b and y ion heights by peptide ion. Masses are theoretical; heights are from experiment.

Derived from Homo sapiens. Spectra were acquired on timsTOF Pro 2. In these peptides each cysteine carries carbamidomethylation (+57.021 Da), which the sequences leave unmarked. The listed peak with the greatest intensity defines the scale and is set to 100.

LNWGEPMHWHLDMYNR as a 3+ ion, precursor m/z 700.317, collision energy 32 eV
228.134	53	b2+
414.214	83	b3+
452.225	12	y3+
474.721	23	y7++
583.266	29	y4+
600.278	52	b5+
636.291	39	y9++
698.293	33	y5+
701.811	45	y10++
750.337	70	y11++
811.377	100	y6+
814.858	46	y12++
843.369	32	y13++
936.409	47	y14++
948.436	22	y7+
993.430	66	y15++
1134.515	36	y8+
1271.574	25	y9+

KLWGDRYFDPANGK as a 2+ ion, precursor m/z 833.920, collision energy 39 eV
318.177	41	y3+
389.214	27	y4+
428.266	58	b3+
486.267	100	y5+
600.314	44	b5+
601.294	19	y6+
1066.547	5	b8+
1067.527	5	y9+
1181.574	35	b9+
1182.554	36	y10+
1239.575	5	y11+
1278.627	7	b10+
1349.664	12	b11+
1425.655	13	y12+
1463.707	14	b12+
1520.728	26	b13+

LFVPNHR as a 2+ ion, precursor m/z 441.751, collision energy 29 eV
312.178	8	y2+
426.221	55	y3+
523.274	100	y4+
622.342	51	y5+
769.410	20	y6+

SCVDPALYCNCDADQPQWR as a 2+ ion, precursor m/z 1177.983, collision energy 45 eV
361.198	42	y2+
462.165	46	b4+
586.310	13	y4+
714.368	32	y5+
743.339	30	b7+
1015.459	41	y8+
1180.476	100	b10+
1289.533	25	y10+
1449.563	12	y11+
1612.627	12	y12+